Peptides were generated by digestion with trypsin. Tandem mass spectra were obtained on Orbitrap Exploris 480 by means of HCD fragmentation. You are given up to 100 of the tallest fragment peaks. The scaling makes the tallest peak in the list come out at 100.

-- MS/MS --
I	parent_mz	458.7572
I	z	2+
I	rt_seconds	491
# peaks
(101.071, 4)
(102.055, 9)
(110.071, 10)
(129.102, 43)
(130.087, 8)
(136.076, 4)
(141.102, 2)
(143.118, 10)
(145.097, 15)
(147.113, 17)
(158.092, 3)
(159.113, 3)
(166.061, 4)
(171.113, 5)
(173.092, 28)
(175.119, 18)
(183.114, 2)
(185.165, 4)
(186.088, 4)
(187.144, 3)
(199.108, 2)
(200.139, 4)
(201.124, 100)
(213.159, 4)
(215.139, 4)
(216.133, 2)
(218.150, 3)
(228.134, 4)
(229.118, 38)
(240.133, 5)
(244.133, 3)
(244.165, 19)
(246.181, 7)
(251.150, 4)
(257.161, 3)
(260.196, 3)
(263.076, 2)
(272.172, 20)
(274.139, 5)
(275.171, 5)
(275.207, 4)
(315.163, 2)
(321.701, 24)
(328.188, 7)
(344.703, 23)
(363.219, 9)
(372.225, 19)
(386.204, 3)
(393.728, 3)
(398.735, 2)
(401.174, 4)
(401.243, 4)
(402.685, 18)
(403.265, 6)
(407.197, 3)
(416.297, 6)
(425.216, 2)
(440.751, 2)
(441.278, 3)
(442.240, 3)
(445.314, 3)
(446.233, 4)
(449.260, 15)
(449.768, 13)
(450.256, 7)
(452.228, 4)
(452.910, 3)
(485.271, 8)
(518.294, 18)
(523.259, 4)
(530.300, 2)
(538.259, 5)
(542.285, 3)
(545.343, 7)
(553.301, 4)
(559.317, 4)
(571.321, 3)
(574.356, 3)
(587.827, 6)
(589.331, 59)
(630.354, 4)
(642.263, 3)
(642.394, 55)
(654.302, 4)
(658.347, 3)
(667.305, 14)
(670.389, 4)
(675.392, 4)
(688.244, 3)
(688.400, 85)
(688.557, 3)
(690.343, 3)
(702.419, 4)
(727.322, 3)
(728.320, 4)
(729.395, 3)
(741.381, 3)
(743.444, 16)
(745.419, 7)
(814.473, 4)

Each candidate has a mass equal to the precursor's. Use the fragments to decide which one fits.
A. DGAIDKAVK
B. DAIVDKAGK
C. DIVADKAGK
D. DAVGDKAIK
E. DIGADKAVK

It's C: DIVADKAGK.

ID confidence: 85%
Assigned peaks:
147.113 → y1
275.171 → y3
403.265 → y4
518.294 → y5
589.331 → y6
688.400 → y7
344.703 → y7 2+
401.243 → y8 2+
229.118 → b2
328.188 → b3
129.102 → y1-H2O
130.087 → y1-NH3
257.161 → y3-H2O
571.321 → y6-H2O
670.389 → y7-H2O
201.124 → a2
386.204 → internal ADKA
Probably mixed in: TATPEKLR (2+), giving b2 173.092, y1 175.119, b3 274.139, y3 416.297, y4 545.343, y5 642.394, y6 743.444, y7 814.473